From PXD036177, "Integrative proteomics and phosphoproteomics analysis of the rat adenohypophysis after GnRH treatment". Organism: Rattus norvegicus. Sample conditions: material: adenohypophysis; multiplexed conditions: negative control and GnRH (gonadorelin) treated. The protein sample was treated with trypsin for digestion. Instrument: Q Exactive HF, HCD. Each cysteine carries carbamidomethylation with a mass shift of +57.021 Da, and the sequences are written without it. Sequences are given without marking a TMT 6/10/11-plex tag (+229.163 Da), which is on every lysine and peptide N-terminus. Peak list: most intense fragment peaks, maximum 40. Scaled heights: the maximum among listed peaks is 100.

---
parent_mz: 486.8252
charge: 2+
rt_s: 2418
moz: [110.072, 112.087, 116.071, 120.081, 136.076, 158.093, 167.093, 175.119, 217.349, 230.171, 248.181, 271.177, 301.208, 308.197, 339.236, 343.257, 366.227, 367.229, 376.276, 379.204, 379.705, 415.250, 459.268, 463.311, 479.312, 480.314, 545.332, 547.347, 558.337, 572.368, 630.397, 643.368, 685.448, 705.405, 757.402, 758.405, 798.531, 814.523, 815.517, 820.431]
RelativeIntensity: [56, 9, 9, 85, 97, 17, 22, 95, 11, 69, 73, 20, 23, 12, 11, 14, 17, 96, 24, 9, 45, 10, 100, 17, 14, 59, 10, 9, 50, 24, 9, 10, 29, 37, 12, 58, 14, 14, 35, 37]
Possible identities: {"LGATLLR": "75%", "IGATILR": "10%", "ATIGLIR": "5%"}
Precursor neutral mass: 971.636 Da
Peaks accounted for (first sequence): immonium R-NH3 = 112.087, y1-NH3+ = 158.093, y1+ = 175.119, cleaved tag = 230.171, y2-NH3+ = 271.177, b1+ = 343.257, b4+ = 572.368, y6+ = 630.397, b5+ = 685.448, b6+ = 798.531